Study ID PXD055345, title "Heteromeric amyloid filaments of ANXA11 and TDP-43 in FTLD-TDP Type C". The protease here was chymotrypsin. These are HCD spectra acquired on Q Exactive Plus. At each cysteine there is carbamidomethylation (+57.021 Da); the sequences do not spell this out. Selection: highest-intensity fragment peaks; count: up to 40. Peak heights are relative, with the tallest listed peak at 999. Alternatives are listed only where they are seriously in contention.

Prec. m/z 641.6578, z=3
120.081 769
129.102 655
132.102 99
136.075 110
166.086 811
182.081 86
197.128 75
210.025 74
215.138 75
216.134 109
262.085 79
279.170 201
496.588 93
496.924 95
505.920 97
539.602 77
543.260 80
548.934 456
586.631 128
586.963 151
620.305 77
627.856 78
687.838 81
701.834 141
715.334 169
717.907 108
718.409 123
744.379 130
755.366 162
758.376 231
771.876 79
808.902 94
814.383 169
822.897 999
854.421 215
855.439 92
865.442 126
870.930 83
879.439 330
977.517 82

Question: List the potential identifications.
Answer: SKDKNNMQHRYIELF
Probability: 0.99

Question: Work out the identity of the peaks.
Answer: 120.081 = imm(F); 136.075 = imm(Y); 166.086 = y1; 216.134 = b2; 279.170 = y2; 620.305 = b10(2+); 701.834 = b11(2+); 758.376 = b12(2+); 814.383 = b13-NH3(2+); 822.897 = b13(2+); 854.421 = y13(2+); 870.930 = b14-NH3(2+); 879.439 = b14(2+); 977.517 = y7